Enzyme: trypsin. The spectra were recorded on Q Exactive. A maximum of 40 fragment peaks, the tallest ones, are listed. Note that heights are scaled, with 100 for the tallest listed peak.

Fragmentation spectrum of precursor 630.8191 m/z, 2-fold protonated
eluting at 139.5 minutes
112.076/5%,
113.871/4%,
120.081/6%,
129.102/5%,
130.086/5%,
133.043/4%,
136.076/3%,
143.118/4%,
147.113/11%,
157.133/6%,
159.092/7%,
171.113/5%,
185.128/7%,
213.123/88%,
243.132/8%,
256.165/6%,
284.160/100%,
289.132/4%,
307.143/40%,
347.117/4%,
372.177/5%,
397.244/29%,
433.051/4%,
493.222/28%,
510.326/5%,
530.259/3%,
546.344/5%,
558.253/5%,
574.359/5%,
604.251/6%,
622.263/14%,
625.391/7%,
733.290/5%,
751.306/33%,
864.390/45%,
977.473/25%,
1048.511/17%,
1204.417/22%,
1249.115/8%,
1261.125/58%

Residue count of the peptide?
The peptide is 10 residues long.

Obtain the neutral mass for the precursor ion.
By the relation M = (m/z − 1.00728) × 2, M is 1259.624 Da.

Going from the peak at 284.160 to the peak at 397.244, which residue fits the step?
The peaks are 113.084 apart, matching leucine or isoleucine (L/I) with residue mass 113.084.

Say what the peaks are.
{"147.113": "y1 +K", "307.143": "y2 +C(+57.02)", "493.222": "y3 +W", "622.263": "y4 +E", "751.306": "y5 +E", "864.390": "y6 +L", "977.473": "y7 +L", "1048.511": "y8 +A", "213.123": "b2 +(+42.01)-AV", "284.160": "b3 +A", "397.244": "b4 +L", "510.326": "b5 +L", "129.102": "y1-H2O", "130.086": "y1-NH3", "289.132": "y2-H2O", "604.251": "y4-H2O", "733.290": "y5-H2O", "185.128": "a2", "256.165": "a3", "143.118": "int(VA-CO)", "171.113": "int(VA)", "243.132": "int(LE)", "347.117": "int(WC(+57.02))", "372.177": "int(LEE)", "558.253": "int(LEEW)", "133.043": "imm. C(cam)", "159.092": "imm. W"}

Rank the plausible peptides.
(+42.01)-AVALLEEWC(+57.02)K 0.99